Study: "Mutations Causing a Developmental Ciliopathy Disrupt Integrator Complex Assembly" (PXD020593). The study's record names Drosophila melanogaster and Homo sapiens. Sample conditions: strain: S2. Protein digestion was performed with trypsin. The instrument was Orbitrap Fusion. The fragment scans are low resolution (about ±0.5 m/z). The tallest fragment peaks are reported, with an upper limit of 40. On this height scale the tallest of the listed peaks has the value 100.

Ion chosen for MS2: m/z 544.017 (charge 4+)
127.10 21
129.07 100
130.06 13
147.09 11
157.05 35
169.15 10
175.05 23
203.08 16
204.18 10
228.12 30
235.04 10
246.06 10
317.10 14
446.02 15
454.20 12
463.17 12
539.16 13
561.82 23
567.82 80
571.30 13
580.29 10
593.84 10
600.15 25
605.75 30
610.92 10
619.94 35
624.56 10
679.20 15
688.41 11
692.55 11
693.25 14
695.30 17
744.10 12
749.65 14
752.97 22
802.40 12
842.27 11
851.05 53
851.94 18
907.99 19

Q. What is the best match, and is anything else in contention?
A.
1. GVAMNPVEHPHGGGNHQHIGK: very high

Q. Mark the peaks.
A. 129.07 a2 or y1-H2O, 567.82 y16³⁺, 851.05 y16²⁺, 157.05 b2, 619.94 y12²⁺, 228.12 b3, 752.97 y14²⁺, 907.99 y17²⁺, 317.10 y3, 571.30 y11²⁺, 802.40 y15²⁺, 454.20 y4, 147.09 y1, 688.41 y13²⁺

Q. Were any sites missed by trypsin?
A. There are none.